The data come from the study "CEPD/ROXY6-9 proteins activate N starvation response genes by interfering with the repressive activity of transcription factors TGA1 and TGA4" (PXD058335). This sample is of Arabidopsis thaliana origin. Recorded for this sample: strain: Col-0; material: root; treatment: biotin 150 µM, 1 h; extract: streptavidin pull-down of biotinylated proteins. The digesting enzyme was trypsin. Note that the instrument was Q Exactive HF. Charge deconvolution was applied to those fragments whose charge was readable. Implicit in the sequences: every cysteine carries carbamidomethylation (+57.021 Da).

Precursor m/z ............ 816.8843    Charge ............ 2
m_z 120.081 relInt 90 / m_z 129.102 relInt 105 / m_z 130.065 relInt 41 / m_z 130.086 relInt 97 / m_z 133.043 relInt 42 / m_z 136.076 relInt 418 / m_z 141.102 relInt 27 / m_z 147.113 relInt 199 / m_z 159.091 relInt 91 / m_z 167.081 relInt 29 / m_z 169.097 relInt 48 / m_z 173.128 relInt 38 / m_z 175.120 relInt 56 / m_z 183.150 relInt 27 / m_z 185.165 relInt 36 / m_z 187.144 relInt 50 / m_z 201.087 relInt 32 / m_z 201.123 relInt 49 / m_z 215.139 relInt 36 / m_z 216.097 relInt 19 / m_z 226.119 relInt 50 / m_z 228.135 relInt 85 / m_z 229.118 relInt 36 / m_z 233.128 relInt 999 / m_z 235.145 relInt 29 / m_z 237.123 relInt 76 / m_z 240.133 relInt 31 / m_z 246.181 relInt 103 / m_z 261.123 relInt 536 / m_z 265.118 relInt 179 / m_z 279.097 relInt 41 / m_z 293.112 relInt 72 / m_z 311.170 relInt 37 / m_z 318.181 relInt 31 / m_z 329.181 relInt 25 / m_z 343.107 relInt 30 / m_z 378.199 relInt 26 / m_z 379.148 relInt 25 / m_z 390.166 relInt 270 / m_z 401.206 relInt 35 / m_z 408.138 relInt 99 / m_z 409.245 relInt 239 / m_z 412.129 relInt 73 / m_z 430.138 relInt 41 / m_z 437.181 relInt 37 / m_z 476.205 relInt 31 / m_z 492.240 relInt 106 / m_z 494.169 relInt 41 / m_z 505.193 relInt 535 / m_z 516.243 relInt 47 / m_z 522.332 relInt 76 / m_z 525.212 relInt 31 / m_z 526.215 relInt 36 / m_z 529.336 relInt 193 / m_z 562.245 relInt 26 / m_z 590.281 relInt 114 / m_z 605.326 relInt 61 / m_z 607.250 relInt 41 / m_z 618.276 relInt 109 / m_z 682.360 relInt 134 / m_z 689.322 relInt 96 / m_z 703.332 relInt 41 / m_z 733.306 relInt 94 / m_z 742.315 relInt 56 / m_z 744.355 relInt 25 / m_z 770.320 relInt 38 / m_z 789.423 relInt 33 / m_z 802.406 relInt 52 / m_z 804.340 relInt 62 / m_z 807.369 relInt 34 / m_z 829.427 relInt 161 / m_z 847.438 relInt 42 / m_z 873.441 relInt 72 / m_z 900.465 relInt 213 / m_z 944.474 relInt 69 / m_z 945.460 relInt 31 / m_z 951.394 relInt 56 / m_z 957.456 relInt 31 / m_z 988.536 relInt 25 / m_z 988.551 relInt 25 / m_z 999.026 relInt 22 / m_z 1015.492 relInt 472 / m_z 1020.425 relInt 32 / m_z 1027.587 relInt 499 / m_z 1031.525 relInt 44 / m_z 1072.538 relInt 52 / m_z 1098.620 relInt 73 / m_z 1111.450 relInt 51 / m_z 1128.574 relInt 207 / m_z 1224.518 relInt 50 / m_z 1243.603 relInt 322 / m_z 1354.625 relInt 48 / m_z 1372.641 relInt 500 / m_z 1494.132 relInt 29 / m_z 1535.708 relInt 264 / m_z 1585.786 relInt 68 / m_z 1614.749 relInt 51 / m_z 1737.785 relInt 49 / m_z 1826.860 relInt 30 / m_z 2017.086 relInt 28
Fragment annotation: y1 147.11, y2 246.18, y3 409.25, y4 522.33, y5 682.36, y6 829.43, y7 900.47, y8 1015.49, y9 1128.57, y10 1243.60, y11 1372.64, y12 1535.71, b2 261.12, b3 390.17, b4 505.19, b5 618.28, b6 733.31, b7 804.34, b9 1111.45, b10 1224.52, y1-H2O 129.10, y1-NH3 130.09, y11-H2O 1354.63, a2 233.13, a5 590.28, DI-CO internal 201.12, DI internal 229.12, YE-CO internal 265.12, YE internal 293.11, YED internal 408.14, DAFC internal 494.17, imm F 120.08, imm C(cam) 133.04, imm Y 136.08
What it could be:
1) PYEDIDAFCIYVK 99%
PTMs: only the fixed ones
Calculated monoisotopic mass: 1631.7541 Da
Matched intensity: 67%
Bonds covered: 12 of 12
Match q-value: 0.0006
Neutral mass: 1631.754 Da